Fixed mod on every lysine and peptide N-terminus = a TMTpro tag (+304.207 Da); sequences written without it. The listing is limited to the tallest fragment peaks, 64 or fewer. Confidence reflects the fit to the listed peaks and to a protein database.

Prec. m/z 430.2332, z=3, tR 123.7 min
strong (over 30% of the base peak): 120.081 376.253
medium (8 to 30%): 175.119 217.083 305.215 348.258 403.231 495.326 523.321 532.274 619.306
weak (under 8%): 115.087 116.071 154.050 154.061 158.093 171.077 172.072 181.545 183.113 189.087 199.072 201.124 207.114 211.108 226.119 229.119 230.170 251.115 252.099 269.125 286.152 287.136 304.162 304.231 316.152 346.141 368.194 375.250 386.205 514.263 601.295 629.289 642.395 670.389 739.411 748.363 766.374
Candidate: AFFSEVER
Match confidence: very strong
Mods: only the fixed ones
Calculated monoisotopic mass: 1287.6784 Da
Share of listed intensity explained: 91%
Bonds covered: 7 of 7
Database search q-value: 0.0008
Protein match: Proliferation-associated protein 2G4 (Pa2g4, P50580)
Residues: 264-271
Residues the ladder does not order: none
Interpreted peaks:
  120.081 imm. F
  158.093 y(1)-NH3+
  175.119 y(1)+
  189.087 internal-SE-CO
  199.072 internal-SE-H2O
  201.124 internal-EV-CO
  211.108 internal-EV-H2O
  217.083 internal-SE
  229.119 internal-EV
  286.152 y(2)-H2O+
  287.136 y(2)-NH3+
  304.162 y(2)+
  305.215 tag ion
  316.152 internal-SEV
  348.258 a(1)+
  376.253 b(1)+
  386.205 y(3)-NH3+
  403.231 y(3)+
  495.326 a(2)+
  514.263 y(4)-H2O+
  523.321 b(2)+
  532.274 y(4)+
  601.295 y(5)-H2O+
  619.306 y(5)+
  642.395 a(3)+
  670.389 b(3)+
  739.411 b(4)-H2O+
  748.363 y(6)-H2O+
  766.374 y(6)+

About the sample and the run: The sample was sourced from Mus musculus. Sample details: strain: Ts65Dn x B6C3F1 offspring; material: cerebral cortex synaptic fraction; extract: Triton-insoluble synaptic fraction. Protease for the digest: trypsin. The instrument used was Orbitrap Fusion.